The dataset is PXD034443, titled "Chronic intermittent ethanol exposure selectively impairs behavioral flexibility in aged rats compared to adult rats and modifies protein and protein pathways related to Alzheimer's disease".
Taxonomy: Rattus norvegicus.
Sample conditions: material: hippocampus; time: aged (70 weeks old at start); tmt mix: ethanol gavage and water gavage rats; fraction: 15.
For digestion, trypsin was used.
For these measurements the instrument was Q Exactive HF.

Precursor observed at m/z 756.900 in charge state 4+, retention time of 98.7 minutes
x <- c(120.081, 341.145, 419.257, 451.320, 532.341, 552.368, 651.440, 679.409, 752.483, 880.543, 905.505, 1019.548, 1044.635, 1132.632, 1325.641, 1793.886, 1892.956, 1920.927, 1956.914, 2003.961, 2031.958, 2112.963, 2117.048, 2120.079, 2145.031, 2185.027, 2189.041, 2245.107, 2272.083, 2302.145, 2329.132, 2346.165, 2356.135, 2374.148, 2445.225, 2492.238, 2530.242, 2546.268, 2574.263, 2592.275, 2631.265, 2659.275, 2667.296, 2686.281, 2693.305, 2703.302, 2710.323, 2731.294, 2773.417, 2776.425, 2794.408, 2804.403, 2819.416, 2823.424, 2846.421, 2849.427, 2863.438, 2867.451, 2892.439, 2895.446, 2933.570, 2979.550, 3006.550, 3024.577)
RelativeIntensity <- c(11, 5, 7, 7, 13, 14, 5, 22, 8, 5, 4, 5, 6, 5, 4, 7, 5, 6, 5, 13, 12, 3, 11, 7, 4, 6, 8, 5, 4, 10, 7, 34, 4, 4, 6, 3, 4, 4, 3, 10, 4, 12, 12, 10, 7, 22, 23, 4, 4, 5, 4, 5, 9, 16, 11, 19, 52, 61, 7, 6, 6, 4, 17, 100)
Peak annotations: nothing assigned
Candidate peptides: none found
Precursor neutral mass: 3023.571 Da